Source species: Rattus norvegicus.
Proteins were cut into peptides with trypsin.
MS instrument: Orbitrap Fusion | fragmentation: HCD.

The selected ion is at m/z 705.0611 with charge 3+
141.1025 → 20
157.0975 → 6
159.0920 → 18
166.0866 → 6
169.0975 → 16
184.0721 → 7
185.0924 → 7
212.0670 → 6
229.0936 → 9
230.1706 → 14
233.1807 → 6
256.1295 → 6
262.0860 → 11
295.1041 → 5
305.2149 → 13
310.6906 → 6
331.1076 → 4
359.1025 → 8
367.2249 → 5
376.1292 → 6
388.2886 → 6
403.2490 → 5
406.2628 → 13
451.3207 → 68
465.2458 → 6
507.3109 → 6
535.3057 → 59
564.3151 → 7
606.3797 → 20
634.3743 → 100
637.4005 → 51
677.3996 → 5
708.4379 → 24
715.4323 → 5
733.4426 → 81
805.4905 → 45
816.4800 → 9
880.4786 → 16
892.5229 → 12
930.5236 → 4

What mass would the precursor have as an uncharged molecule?
It is 2112.161 Da, since (m/z − 1.00728) × 3 gives that value.

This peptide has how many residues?
Its length is 13 residues.

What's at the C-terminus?
K, that is, lysine.

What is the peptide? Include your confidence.
(+304.21)-TEVVM(+15.99)NNLSPAWK(+304.21) 99%

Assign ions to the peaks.
634.37 (b3); 733.44 (b4); 451.32 (y1); 535.31 (b2); 637.40 (y2); 805.49 (y4); 708.44 (y3); 606.38 (a3); 141.10 (internal PA-CO); 159.09 (W immonium); 169.10 (internal PA); 880.48 (b5); 305.21 (tag ion); 406.26 (b1); 892.52 (y5); 262.09 (internal M(+15.99)N); 816.48 (b5-CH4SO); 229.09 (internal NN); 185.09 (internal SP); 376.13 (internal M(+15.99)NN); 256.13 (internal SPA); 310.69 (y2-NH3++); 157.10 (internal SP-CO); 507.31 (a2); 403.25 (y4++); 715.43 (b4-H2O); 930.52 (b6-CH4SO)

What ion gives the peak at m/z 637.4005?
Assignment for m/z 637.4005: y2, i.e. the last 2 residues (WK), charge 1+.

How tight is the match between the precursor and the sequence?
The m/z should be 705.0584 in theory, so the error is +3.8 ppm.

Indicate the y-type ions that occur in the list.
y1, y2, y3, y4 and y5.